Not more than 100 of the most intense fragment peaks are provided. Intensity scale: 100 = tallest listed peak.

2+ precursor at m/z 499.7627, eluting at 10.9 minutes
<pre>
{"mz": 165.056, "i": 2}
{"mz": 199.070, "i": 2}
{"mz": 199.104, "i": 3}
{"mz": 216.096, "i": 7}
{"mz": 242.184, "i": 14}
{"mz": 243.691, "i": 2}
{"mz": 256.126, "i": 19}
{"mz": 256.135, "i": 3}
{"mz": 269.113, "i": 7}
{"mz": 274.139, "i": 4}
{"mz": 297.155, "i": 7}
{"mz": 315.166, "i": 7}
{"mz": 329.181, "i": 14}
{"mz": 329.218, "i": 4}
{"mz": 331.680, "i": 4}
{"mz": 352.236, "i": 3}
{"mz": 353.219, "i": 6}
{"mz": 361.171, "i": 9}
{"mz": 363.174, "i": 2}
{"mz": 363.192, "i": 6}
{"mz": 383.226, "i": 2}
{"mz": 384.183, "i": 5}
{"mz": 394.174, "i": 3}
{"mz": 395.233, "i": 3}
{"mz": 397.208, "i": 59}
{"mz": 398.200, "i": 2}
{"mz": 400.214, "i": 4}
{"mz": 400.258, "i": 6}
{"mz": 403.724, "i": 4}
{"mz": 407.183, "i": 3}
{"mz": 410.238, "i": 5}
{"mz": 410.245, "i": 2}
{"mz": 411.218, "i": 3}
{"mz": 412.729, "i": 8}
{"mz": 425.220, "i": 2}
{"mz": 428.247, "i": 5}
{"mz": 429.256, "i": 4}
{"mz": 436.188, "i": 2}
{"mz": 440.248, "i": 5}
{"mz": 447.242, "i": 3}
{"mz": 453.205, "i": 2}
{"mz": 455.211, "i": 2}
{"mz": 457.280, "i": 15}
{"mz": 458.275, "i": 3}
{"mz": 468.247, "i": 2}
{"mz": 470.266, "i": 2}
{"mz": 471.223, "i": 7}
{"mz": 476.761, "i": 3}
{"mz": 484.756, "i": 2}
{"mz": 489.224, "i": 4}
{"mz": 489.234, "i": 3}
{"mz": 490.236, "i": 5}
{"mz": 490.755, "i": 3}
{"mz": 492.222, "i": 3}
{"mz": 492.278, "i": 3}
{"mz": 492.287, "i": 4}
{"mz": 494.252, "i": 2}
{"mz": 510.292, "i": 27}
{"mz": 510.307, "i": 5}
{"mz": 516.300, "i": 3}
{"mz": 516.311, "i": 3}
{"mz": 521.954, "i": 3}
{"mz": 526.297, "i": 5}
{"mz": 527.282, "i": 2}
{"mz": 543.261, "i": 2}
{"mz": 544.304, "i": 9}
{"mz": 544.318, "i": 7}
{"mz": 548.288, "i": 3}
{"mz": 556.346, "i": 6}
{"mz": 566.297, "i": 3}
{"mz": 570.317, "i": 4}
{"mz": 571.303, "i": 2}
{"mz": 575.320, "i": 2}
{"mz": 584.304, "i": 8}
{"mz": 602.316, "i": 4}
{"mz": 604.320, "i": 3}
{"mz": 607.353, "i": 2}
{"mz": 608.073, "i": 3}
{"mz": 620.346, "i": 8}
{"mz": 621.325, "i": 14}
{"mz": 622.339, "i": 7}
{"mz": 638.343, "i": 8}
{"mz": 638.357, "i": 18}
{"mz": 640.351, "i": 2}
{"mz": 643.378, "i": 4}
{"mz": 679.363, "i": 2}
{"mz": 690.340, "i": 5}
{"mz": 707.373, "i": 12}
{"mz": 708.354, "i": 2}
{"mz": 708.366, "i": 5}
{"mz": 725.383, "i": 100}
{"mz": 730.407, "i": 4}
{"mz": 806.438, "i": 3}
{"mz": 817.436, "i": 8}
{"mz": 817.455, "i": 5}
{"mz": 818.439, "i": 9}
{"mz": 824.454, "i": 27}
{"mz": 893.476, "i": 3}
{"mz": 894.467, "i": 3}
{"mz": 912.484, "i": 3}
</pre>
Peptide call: SSVSQIKSY (confidence 99%)
Molecular formula: C43H71N11O16
Theoretical neutral mass: 997.5080 Da
Error: +2.8 ppm
Backbone bonds with an ion: 7 of 8
Observed mass: 997.511 Da
Order not fixed by the main ion series: none
Peak labels: 725.38 (y6) | 397.21 (y3) | 824.45 (y7) | 510.29 (y4) | 256.13 (b3-H2O) | 638.36 (y5) | 457.28 (SQIK internal) | 242.18 (IK internal) | 329.18 (SQI internal) | 621.33 (y5-NH3) | 707.37 (y6-H2O) | 361.17 (b4) | 412.73 (y7²⁺) | 584.30 (b6-H2O) | 620.35 (y5-H2O) | 817.44 (b8) | 216.10 (SQ internal) | 297.16 (VSQ-H2O internal) | 471.22 (b5-H2O) | 315.17 (VSQ internal) | 269.11 (y2) | 363.19 (y6²⁺) | 428.25 (VSQI internal) | 403.72 (y7-H2O²⁺) | 400.21 (b8-H2O²⁺) | 730.41 (b7) | 602.32 (b6) | 329.22 (IKS internal) | 274.14 (b3) | 447.24 (y8-H2O²⁺) | 490.76 (precursor-H2O²⁺) | 894.47 (y8-NH3) | 492.28 (y4-H2O) | 893.48 (y8-H2O) | 489.23 (b5) | 806.44 (y7-H2O) | 708.35 (y6-NH3)

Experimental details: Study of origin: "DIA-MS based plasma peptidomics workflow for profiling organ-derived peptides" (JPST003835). Material from Mus musculus was analysed. Conditions of this sample: material: muscle; extract: endogenous peptide extract. Digestion protocol: none (no protease). MS used: timsTOF HT.